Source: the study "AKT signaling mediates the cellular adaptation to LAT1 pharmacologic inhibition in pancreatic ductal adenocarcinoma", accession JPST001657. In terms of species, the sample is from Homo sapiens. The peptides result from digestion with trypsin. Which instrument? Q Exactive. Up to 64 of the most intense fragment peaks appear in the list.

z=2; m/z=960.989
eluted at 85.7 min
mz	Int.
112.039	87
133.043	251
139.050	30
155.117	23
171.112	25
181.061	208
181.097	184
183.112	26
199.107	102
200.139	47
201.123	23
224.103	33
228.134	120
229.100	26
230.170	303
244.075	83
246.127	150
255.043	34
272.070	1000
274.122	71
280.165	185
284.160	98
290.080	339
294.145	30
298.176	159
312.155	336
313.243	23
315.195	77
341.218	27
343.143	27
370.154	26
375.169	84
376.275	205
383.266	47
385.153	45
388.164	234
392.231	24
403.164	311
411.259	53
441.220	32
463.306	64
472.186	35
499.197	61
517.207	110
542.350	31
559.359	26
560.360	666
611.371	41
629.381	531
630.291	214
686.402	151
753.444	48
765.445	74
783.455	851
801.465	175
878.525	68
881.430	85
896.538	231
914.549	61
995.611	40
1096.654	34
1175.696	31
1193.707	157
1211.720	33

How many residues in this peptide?
Peptide length = 15 residues.

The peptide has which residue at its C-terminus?
K (lysine).

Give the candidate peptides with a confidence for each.
- (ac)-SC(cam)INLPTVLPGS(ph)PSK(tmt) (firm, 99%)

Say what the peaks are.
376.275	y1 +K(tmt)
463.306	y2 +S
560.360	y3 +P
881.430	y6 +PGS(ph)
290.080	b2 +(ac)-SC(cam)
403.164	b3 +I
517.207	b4 +N
630.291	b5 +L
542.350	y3-18
629.381	y4-98
686.402	y5-98
783.455	y6-98
896.538	y7-98
995.611	y8-98
1096.654	y9-98
1193.707	y10-98
272.070	b2-18
385.153	b3-18
499.197	b4-18
375.169	a3
171.112	int. PT-28
181.097	int. PT-18
183.112	int. TV-18
199.107	int. PT
200.139	int. IN-28
201.123	int. TV
228.134	int. IN
246.127	int. C(cam)I-28
274.122	int. C(cam)I
280.165	int. PTV-18
298.176	int. PTV
341.218	int. INL
388.164	int. C(cam)IN
411.259	int. LPTV
133.043	Imm-C(cam)
230.170	tag ion

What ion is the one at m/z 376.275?
Assignment for m/z 376.275: y1, i.e. the last residue (K), charge 1+.

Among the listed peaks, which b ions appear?
b2, b3, b4 and b5.

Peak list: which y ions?
y1, y2, y3 and y6.

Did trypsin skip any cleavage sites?
None.